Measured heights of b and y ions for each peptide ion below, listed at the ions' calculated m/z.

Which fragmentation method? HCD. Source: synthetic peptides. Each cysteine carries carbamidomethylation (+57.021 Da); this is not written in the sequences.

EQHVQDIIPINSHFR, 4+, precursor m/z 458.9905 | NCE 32
175.119 (20) = y1
230.127 (3) = y3²⁺
290.824 (10) = y7³⁺
322.187 (9) = y2
330.664 (6) = y5²⁺
369.164 (6) = b6²⁺
387.206 (8) = y6²⁺
395.167 (11) = b3
435.733 (100) = y7²⁺
492.275 (7) = y8²⁺
494.236 (9) = b4
546.278 (17) = y4
622.294 (4) = b5
660.321 (100) = y5
687.854 (6) = b12²⁺
737.321 (28) = b6
773.405 (36) = y6
850.405 (13) = b7
870.458 (16) = y7

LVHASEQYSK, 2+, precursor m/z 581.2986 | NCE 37
147.113 (23) = y1
213.160 (5) = b2
234.145 (40) = y2
319.169 (1) = b6²⁺
350.219 (44) = b3
383.198 (2) = b7²⁺
397.208 (24) = y3
421.256 (9) = b4
475.222 (100) = y8²⁺
524.757 (7) = y9²⁺
525.267 (14) = y4
637.330 (5) = b6
654.309 (6) = y5
741.341 (40) = y6
765.389 (11) = b7
812.378 (56) = y7
928.452 (2) = b8
949.437 (20) = y8
1048.506 (1) = y9

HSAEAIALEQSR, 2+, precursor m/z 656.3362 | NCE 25
175.119 (8) = y1
225.098 (93) = b2
262.151 (4) = y2
296.135 (14) = b3
390.210 (10) = y3
425.178 (24) = b4
496.215 (23) = b5
519.252 (15) = y4
609.299 (31) = b6
632.336 (27) = y5
680.336 (20) = b7
703.373 (56) = y6
793.420 (9) = b8
816.457 (33) = y7
887.495 (36) = y8
922.463 (8) = b9
1016.537 (28) = y9
1050.521 (4) = b10
1087.574 (100) = y10
1137.553 (2) = b11
1174.606 (71) = y11

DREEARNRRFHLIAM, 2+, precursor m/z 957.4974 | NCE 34
272.135 (3) = b2
401.178 (9) = b3
530.221 (6) = b4
584.323 (2) = y5
692.891 (2) = y11²⁺
731.391 (2) = y6
821.933 (11) = y13²⁺
847.453 (2) = b13²⁺
882.972 (33) = b14²⁺
887.492 (11) = y7
899.984 (100) = y14²⁺
1043.593 (9) = y8
1157.636 (3) = y9
1384.774 (4) = y11
1513.817 (2) = y12

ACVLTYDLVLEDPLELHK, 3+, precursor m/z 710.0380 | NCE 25
147.113 (10) = y1
232.075 (100) = b2
284.172 (10) = y2
331.143 (64) = b3
368.721 (19) = y6²⁺
397.256 (6) = y3
444.228 (10) = b4
526.298 (7) = y4
547.298 (16) = y9²⁺
596.832 (9) = y10²⁺
710.888 (54) = y12²⁺
736.435 (43) = y6
792.419 (30) = y13²⁺
823.365 (8) = b7
842.943 (60) = y14²⁺
851.462 (33) = y7
899.485 (93) = y15²⁺
936.450 (16) = b8
949.019 (93) = y16²⁺
980.505 (43) = y8
1093.589 (55) = y9
1192.657 (21) = y10

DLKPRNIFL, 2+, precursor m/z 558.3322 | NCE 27
132.102 (4) = y1
229.118 (6) = b2
279.170 (12) = y2
357.213 (2) = b3
362.709 (2) = b6²⁺
380.229 (1) = y6²⁺
419.251 (9) = b7²⁺
444.277 (27) = y7²⁺
454.266 (1) = b4
492.785 (16) = b8²⁺
500.819 (20) = y8²⁺
662.398 (2) = y5
724.410 (2) = b6
759.451 (100) = y6
837.494 (13) = b7
887.546 (12) = y7
984.562 (6) = b8